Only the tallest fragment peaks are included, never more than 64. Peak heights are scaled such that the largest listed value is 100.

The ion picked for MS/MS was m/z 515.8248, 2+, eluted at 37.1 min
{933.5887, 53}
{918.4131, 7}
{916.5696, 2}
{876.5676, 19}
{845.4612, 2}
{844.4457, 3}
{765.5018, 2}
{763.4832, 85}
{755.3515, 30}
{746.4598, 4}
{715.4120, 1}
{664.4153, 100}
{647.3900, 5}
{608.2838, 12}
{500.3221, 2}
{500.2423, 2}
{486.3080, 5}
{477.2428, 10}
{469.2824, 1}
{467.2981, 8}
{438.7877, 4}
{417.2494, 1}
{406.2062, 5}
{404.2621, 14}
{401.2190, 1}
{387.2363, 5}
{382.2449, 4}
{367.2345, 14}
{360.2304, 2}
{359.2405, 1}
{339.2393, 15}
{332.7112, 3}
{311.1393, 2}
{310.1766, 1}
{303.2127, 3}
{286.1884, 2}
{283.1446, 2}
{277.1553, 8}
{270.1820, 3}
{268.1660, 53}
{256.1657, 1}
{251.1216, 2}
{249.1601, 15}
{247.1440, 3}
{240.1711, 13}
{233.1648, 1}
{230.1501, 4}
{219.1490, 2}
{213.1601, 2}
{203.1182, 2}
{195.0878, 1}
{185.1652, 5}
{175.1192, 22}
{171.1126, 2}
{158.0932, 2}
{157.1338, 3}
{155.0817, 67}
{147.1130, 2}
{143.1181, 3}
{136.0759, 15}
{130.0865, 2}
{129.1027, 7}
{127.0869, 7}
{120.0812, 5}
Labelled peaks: 175.1192 y1; 303.2127 y2; 404.2621 y3; 664.4153 y5; 332.7112 y5(2+); 763.4832 y6; 382.2449 y6(2+); 876.5676 y7; 438.7877 y7(2+); 933.5887 y8; 467.2981 y8(2+); 155.0817 b2; 268.1660 b3; 367.2345 b4; 158.0932 y1-NH3; 286.1884 y2-NH3; 387.2363 y3-NH3; 500.3221 y4-NH3; 647.3900 y5-NH3; 746.4598 y6-NH3; 916.5696 y8-NH3; 127.0869 a2; 240.1711 a3; 339.2393 a4; 143.1181 internal GI-CO; 171.1126 internal GI; 185.1652 internal IV-CO; 213.1601 internal IV; 219.1490 internal VF-CO; 230.1501 internal TK; 247.1440 internal VF; 270.1820 internal GIV; 360.2304 internal IVF; 417.2494 internal GIVF; 120.0812 imm(F)
Best candidate: PGIVFITKR
Confidence: near certain, 99%
Modifications: none
Precursor error: +1.5 ppm
Share of listed intensity explained: 79%
From protein: C-C motif chemokine 14 (CCL14, Q16627)
Protein positions: 62-70
Order taken from the database: F5-I6

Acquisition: organism=Homo sapiens. Proteolysis: trypsin. Peptides were fragmented with HCD.